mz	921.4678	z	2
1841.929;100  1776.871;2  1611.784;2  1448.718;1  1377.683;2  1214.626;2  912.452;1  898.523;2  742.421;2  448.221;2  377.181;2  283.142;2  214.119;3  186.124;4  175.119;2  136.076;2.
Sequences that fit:
  [Carbamidomethyl]-GVYAYGFERPSAIQAR - 40%
Neutral mass: 1840.921 Da
Interpreted peaks:
ion	m/z
Y immonium	136.076
y1	175.119
a2	186.124
b2	214.119
b3	377.181
b4	448.221
y7	742.421
y8	898.523
y11-NH3	1214.626
y12-NH3	1377.683
y13-NH3	1448.718
y14-NH3	1611.784
precursor	1841.929

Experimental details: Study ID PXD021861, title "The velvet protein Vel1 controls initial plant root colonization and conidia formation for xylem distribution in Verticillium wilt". This one is from Verticillium dahliae JR2. Sample conditions: strain: JR2; material: mycelium; medium: potato dextrose medium; time: 72 h growth; extract: GFP-Trap affinity pull-down. Proteins were subjected to digestion with trypsin. Recorded on Q Exactive HF. Where isotope peaks gave a fragment's charge, it was converted to its singly charged m/z.